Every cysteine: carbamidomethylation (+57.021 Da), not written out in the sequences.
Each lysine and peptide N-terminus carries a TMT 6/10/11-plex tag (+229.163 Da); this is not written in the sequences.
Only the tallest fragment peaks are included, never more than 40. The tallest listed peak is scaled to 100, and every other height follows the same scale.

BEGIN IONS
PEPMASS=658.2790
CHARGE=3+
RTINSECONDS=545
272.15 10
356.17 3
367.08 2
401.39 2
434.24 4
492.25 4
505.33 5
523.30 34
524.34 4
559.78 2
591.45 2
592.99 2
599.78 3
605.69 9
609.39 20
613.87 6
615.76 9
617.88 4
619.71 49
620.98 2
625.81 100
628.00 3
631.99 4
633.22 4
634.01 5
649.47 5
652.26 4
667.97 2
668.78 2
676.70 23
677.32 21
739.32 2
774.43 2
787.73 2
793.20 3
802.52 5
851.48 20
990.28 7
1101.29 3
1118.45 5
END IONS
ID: HSS[+79.9663]PHQSEDEEEPR
ID confidence: 80%
Other candidates: HS[+79.9663]SPHQSEDEEEPR (15%)
Localization is not certain.
What each peak is (first sequence): 625.81 precursor-H3PO4³⁺; 619.71 y10-H2O²⁺ or y10-NH3²⁺; 523.30 b3-H3PO4; 676.70 y11²⁺; 851.48 b12²⁺; 272.15 y2; 990.28 y8; 1118.45 y9; 802.52 b12-H3PO4²⁺; 524.34 b3-H3PO4 isotope; 559.78 y9²⁺; 774.43 y6; 401.39 y3; 367.08 b1

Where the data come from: In terms of species, the sample is from Mus musculus. Conditions of this sample: material: striatum; treatment: L-DOPA; extract: phosphopeptide enrichment (Fe-NTA). Proteolytic enzyme: trypsin. Fragmentation was carried out by CID, with Orbitrap Fusion as the instrument. Low-resolution MS/MS; allow 0.5 m/z on fragment masses.